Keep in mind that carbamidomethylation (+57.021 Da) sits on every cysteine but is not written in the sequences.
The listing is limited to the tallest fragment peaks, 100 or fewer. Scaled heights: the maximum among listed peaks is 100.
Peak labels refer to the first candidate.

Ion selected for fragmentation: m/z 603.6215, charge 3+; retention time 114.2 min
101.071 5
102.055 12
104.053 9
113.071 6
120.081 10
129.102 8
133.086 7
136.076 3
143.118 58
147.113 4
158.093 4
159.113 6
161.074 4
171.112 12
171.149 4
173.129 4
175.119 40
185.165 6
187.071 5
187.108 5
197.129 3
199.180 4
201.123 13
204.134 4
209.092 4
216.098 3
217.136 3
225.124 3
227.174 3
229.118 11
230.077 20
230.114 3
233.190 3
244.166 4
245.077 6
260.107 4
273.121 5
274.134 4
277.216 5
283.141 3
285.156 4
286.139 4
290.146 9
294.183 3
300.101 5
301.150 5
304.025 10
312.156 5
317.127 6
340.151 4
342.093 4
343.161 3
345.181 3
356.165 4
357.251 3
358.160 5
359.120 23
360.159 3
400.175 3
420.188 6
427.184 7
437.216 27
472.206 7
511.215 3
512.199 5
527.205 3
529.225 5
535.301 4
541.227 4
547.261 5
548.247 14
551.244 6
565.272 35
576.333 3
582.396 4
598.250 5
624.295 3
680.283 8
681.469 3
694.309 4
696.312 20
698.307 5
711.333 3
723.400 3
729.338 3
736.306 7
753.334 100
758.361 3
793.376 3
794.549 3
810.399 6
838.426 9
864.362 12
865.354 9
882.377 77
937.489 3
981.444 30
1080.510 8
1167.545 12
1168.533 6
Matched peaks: 175.119 -> y1 | 290.146 -> y2 | 437.216 -> y3 | 565.272 -> y4 | 283.141 -> y4++ | 696.312 -> y5 | 753.334 -> y6 | 882.377 -> y7 | 981.444 -> y8 | 1080.510 -> y9 | 1167.545 -> y10 | 171.112 -> b2 | 285.156 -> b3 | 529.225 -> b5 | 729.338 -> b7 | 158.093 -> y1-NH3 | 273.121 -> y2-NH3 | 420.188 -> y3-NH3 | 547.261 -> y4-H2O | 548.247 -> y4-NH3 | 274.134 -> y4-H2O++ | 340.151 -> y5-NH3++ | 736.306 -> y6-NH3 | 864.362 -> y7-H2O | 865.354 -> y7-NH3 | 511.215 -> b5-H2O | 512.199 -> b5-NH3 | 624.295 -> b6-H2O | 711.333 -> b7-H2O | 810.399 -> b8-H2O | 143.118 -> a2 | 159.113 -> internal-SV-CO | 173.129 -> internal-LS-CO | 187.071 -> internal-EG | 187.108 -> internal-SV | 201.123 -> internal-LS | 229.118 -> internal-VE | 230.077 -> internal-ND | 245.077 -> internal-DE | 260.107 -> internal-MQ | 286.139 -> internal-VEG | 317.127 -> internal-GMQ | 343.161 -> internal-IND | 358.160 -> internal-DEL | 359.120 -> internal-NDE | 472.206 -> internal-INDE | 101.071 -> immonium Q | 102.055 -> immonium E | 104.053 -> immonium M | 120.081 -> immonium F
Candidate sequences:
1. GINDELSVVEGMQFDR: almost certain
Modified residues: none
Monoisotopic mass: 1807.8411 Da
Precursor mass error: +0.9 ppm
Matched intensity: 76%
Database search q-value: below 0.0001
Neutral mass: 1807.843 Da
Looks chimeric with: EMILLSSAGIIVPKPLK/3 at m/z 603.70, with 147.113 -> y1 | 357.251 -> y3 | 582.396 -> y5 | 681.469 -> y6 | 794.549 -> y7

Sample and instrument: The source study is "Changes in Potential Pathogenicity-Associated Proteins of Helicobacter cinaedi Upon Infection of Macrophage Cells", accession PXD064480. The sample was sourced from Helicobacter cinaedi CCUG 18818 = ATCC BAA-847. The sample: strain: ATCC BAA-847. The protein sample was treated with trypsin for digestion. These spectra were measured on Q Exactive HF.